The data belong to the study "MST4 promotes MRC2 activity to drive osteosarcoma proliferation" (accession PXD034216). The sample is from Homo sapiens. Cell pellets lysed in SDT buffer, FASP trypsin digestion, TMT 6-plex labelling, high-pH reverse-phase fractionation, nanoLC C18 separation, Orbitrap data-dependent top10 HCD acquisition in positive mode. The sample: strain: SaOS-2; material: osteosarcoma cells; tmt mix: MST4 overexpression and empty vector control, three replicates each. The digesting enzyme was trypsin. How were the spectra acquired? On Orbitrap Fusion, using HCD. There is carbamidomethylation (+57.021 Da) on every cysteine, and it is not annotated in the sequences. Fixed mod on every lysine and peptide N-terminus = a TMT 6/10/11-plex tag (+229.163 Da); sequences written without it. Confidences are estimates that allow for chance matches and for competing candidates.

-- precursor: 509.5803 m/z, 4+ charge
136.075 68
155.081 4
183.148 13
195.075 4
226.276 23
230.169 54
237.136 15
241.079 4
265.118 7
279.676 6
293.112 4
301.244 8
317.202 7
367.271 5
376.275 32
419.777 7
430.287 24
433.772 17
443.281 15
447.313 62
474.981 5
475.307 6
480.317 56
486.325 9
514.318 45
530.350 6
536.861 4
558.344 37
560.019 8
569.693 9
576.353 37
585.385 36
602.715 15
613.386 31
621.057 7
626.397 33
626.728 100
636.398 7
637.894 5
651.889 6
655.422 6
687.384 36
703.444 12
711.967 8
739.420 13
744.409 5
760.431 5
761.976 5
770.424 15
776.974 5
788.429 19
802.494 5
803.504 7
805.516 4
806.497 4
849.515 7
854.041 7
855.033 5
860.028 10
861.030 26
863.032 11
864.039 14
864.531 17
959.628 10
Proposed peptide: VNAVPRPIPEKK
P(correct): 99%
Molecular formula: C85[13C]12H166N21[15N]3O22 | Calculated monoisotopic mass: 2034.2922 Da | Error: -0.1 ppm | Bond coverage: 9 of 11 | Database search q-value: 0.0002 | From protein: Transmembrane 9 superfamily member 3 (TM9SF3, Q9HD45) | Residues: 430-441 | Species: Homo sapiens | Order taken from the database: P5-R6, P9-E10
Ion assignments: 230.169 is cleaved tag, 301.244 is a1+, 367.271 is y2++, 376.275 is y1+, 433.772 is b6++, 443.281 is b2+, 474.981 is y8+++, 480.317 is y4++, 486.325 is a3+, 514.318 is b3+, 536.861 is y5++, 569.693 is y11+++, 585.385 is y6++, 613.386 is b4+, 651.889 is b10++, 703.444 is y8-NH3++, 711.967 is y8++, 849.515 is b6-NH3+, 854.041 is y11++, 959.628 is y4+